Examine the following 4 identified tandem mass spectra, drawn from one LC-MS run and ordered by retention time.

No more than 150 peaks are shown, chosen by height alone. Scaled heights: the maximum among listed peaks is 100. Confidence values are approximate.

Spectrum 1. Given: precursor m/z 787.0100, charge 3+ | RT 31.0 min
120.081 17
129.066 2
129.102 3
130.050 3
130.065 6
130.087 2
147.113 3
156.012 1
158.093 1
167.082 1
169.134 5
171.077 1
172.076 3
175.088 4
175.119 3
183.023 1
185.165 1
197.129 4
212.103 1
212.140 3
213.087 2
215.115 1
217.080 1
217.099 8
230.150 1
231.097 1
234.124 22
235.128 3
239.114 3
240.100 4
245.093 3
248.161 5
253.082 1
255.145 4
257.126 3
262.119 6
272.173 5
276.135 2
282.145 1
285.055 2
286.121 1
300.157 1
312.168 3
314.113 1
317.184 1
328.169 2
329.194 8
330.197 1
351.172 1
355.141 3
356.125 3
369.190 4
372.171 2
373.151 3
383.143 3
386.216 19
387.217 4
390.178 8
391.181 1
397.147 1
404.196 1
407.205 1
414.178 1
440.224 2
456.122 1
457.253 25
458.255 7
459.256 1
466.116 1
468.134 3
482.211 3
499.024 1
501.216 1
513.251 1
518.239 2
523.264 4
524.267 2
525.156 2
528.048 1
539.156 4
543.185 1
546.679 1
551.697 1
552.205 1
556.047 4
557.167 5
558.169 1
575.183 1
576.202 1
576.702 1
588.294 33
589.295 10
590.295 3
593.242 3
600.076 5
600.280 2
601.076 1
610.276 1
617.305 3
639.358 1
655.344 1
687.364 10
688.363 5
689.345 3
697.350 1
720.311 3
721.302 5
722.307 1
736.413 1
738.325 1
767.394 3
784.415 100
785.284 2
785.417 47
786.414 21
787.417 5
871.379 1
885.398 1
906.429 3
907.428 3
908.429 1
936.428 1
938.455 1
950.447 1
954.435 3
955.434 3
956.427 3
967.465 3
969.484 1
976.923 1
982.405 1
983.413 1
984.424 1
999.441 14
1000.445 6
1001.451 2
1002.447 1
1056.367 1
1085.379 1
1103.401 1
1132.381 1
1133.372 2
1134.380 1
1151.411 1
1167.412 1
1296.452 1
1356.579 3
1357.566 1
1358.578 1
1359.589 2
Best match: (+42.01)-YGTMAERC(+57.02)SETSC(+57.02)PVMAGGPR (highly likely, 90%)
Protein match: MOB kinase activator 3C (MOB3C, Q70IA8) | Residues: 75-95
Ion assignments:
- 129.066: AG internal
- 158.093: y1-NH3
- 169.134: PV-CO internal
- 175.119: y1
- 197.129: PV internal
- 212.103: GGP internal
- 213.087: ET-H2O internal
- 217.080: SE internal
- 231.097: ET internal
- 245.093: b2-H2O
- 255.145: y2-NH3
- 272.173: y2
- 312.168: y3-NH3
- 328.169: PVM internal
- 329.194: y3
- 330.197: y3 iso1
- 369.190: y4-NH3
- 386.216: y4
- 387.217: y4 iso1
- 440.224: y5-NH3
- 457.253: y5
- 458.255: y5 iso1
- 459.256: y5 iso2
- 513.251: PVMAGG internal
- 588.294: y6
- 589.295: y6 iso1
- 590.295: y6 iso2
- 687.364: y7
- 688.363: y7 iso1
- 767.394: y8-NH3
- 784.415: y8
- 785.417: y8 iso1
- 786.414: y8 iso2
- 787.417: y8 iso3

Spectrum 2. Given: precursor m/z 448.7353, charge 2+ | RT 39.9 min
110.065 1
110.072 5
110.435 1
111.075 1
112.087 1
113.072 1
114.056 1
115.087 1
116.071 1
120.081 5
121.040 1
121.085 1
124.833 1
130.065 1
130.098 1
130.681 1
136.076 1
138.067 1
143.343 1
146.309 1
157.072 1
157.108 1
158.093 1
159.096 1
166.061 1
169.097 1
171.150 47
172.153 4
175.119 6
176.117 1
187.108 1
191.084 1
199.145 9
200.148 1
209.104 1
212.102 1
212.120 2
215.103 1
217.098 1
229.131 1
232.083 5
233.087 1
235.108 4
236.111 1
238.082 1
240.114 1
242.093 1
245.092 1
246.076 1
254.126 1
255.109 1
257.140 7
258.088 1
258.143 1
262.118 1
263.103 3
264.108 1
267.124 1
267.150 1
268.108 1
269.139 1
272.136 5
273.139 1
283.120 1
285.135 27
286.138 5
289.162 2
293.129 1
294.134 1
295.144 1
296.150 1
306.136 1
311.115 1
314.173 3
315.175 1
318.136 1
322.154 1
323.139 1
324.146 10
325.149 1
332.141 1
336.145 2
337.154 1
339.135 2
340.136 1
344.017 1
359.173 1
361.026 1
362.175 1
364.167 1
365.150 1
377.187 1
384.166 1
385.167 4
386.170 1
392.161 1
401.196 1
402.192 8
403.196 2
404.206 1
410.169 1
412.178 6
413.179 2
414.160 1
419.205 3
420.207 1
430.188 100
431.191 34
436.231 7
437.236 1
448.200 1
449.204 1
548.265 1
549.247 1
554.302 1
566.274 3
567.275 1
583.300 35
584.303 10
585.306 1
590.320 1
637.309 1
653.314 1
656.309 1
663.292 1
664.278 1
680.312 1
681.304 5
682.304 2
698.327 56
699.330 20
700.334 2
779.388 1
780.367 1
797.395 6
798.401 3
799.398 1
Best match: VVDFFNR (almost certain, 99%)
Ion assignments:
- 112.087: imm(R-NH3)
- 120.081: imm(F)
- 121.085: imm(F) iso1
- 157.108: y1-H2O
- 158.093: y1-NH3
- 159.096: y1-NH3 iso1
- 171.150: a2
- 172.153: a2 iso1
- 175.119: y1
- 187.108: VD-CO internal
- 199.145: b2
- 200.148: b2 iso1
- 215.103: VD internal
- 235.108: DF-CO internal
- 236.111: DF-CO internal iso1
- 262.118: FN internal
- 263.103: DF internal
- 264.108: DF internal iso1
- 267.150: FF-CO internal
- 272.136: y2-NH3
- 273.139: y2-NH3 iso1
- 289.162: y2
- 295.144: FF internal
- 314.173: b3
- 315.175: b3 iso1
- 362.175: VDF internal
- 410.169: DFF internal
- 419.205: y3-NH3
- 420.207: y3-NH3 iso1
- 436.231: y3
- 437.236: y3 iso1
- 566.274: y4-NH3
- 567.275: y4-NH3 iso1
- 583.300: y4
- 584.303: y4 iso1
- 585.306: y4 iso2
- 680.312: y5-H2O
- 681.304: y5-NH3
- 682.304: y5-NH3 iso1
- 698.327: y5
- 699.330: y5 iso1
- 700.334: y5 iso2
- 779.388: y6-H2O
- 780.367: y6-NH3
- 797.395: y6
- 798.401: y6 iso1
- 799.398: y6 iso2

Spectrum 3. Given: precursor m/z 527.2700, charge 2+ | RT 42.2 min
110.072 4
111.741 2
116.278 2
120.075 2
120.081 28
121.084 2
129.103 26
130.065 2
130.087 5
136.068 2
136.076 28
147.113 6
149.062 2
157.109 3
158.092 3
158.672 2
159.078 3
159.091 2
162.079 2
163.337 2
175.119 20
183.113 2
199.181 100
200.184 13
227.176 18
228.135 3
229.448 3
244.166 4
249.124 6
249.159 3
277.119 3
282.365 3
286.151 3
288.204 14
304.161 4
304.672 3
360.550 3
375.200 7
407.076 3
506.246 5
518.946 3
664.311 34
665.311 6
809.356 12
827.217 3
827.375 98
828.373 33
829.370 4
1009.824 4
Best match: LIYGTMAER (highly likely, 90%)
Protein match: MOB kinase activator 3C (MOB3C, Q70IA8) | Residues: 73-81
Ion assignments:
- 136.076: imm(Y)
- 157.109: y1-H2O
- 158.092: y1-NH3
- 159.078: GT internal
- 175.119: y1
- 199.181: a2
- 200.184: a2 iso1
- 227.176: b2
- 286.151: y2-H2O
- 304.161: y2
- 375.200: y3
- 506.246: y4
- 664.311: y6
- 665.311: y6 iso1
- 809.356: y7-H2O
- 827.375: y7
- 828.373: y7 iso1
- 829.370: y7 iso2

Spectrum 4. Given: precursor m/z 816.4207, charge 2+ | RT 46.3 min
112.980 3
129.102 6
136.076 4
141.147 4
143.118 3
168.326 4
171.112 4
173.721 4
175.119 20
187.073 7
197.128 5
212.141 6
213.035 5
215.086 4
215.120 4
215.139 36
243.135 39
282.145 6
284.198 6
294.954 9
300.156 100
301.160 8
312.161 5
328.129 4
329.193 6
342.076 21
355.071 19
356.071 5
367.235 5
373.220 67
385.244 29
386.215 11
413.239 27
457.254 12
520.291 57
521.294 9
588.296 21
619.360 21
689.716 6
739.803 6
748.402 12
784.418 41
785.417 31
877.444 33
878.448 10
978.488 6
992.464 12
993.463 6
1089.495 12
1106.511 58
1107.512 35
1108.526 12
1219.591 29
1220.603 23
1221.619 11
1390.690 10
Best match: IEGLINDEEVFPTR (almost certain, 99%)
Protein match: MOB kinase activator 3C (MOB3C, Q70IA8) | Residues: 125-138
Ion assignments:
- 143.118: GL-CO internal
- 171.112: GL internal
- 175.119: y1
- 187.073: EG internal
- 215.139: a2
- 243.135: b2
- 282.145: b3-H2O
- 284.198: GLI internal
- 300.156: b3
- 301.160: b3 iso1
- 373.220: y3
- 385.244: a4
- 413.239: b4
- 520.291: y4
- 521.294: y4 iso1
- 619.360: y5
- 748.402: y6
- 877.444: y7
- 878.448: y7 iso1
- 992.464: y8
- 993.463: y8 iso1
- 1089.495: y9-NH3
- 1106.511: y9
- 1107.512: y9 iso1
- 1219.591: y10
- 1220.603: y10 iso1

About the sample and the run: Sampled organism(s): Homo sapiens. Note that fragmentation was by HCD.